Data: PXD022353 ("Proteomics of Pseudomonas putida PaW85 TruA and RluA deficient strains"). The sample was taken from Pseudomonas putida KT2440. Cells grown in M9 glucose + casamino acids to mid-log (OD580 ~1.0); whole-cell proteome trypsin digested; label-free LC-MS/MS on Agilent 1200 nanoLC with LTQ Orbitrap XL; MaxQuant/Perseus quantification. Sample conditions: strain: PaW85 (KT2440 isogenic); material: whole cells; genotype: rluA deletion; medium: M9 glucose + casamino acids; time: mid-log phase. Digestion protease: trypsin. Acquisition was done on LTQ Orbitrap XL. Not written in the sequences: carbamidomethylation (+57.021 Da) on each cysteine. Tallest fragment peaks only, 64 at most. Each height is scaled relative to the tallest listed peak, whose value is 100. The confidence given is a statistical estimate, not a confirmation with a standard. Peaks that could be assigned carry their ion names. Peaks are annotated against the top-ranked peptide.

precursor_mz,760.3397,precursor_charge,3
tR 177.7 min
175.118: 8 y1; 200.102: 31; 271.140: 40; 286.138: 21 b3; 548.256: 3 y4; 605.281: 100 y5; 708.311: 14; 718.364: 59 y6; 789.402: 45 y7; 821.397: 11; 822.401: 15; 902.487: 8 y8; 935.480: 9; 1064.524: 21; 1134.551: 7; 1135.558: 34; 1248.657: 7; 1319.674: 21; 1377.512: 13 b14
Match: GDIMADGPSTDMGELALGQNMR - probable
Modifications: none; Elemental formula: C91H151N27O35S3; Monoisotopic mass: 2278.0028 Da; Mass error: -2.4 ppm; Backbone bonds with an ion: 7 of 21; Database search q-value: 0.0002; Protein: DNA-directed RNA polymerase subunit beta (rpoB, Q88QP2); Precursor neutral mass: 2277.997 Da; Residues whose order the peaks leave open: G1-I3, M4-E14, Q19-M21